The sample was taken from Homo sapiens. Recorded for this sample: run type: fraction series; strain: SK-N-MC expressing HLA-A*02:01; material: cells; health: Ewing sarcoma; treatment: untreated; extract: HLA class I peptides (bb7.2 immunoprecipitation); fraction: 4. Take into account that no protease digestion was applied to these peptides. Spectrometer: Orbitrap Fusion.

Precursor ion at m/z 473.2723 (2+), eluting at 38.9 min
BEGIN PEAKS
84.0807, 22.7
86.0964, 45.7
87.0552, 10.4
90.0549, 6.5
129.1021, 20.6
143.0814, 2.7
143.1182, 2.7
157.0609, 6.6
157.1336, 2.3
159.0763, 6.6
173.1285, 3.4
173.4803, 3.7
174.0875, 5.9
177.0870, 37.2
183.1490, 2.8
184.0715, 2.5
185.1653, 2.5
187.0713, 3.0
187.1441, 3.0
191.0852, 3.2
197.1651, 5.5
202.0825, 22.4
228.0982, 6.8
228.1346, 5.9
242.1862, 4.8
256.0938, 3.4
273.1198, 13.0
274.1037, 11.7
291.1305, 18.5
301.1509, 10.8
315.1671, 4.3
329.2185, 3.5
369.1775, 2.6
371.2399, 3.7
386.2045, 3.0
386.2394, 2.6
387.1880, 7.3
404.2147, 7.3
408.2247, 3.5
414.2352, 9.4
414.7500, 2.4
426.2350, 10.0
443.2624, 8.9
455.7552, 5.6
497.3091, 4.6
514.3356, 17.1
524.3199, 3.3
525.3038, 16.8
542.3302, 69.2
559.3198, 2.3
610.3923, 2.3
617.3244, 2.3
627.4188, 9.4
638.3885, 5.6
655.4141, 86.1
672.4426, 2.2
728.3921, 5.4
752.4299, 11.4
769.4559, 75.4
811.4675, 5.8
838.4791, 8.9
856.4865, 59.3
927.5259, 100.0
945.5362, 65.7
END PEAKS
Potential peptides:
* KLSNVINSA 0.99
Modifications: none
Elemental formula: C40H72N12O14
Monoisotopic mass: 944.5291 Da
Mass error: +1.0 ppm
Share of listed intensity explained: 77%
Cleavages seen: 7 of 8
Organism: Homo sapiens
Neutral mass: 944.530 Da
Order not shown by the fragments: K1-L2
Assigned peaks: b6+ (655.4141) | b7+ (769.4559) | b5+ (542.3302) | precursor+ (945.5362) | b8+ (856.4865) | L/I immonium (86.0964) | y2+ (177.0870) | K-NH3 immonium (84.0807) | int SN (202.0825) | y3+ (291.1305) | a5+ (514.3356) | b5-NH3+ (525.3038) | y3-H2O+ (273.1198) | y3-NH3+ (274.1037) | b7-NH3+ (752.4299) | int SNV (301.1509) | N immonium (87.0552) | b4-NH3+ (426.2350) | int LSNV (414.2352) | a6+ (627.4188) | b8-H2O+ (838.4791) | b4+ (443.2624) | y4+ (404.2147) | y4-NH3+ (387.1880) | y2-H2O+ (159.0763) | y1+ (90.0549) | int IN (228.1346) | int SN-CO (174.0875) | b6-NH3+ (638.3885) | b2+ (242.1862) | int LSN (315.1671) | b3+ (329.2185) | b5-H2O+ (524.3199) | y4-H2O+ (386.2045) | int SN-H2O (184.0715) | y6+ (617.3244)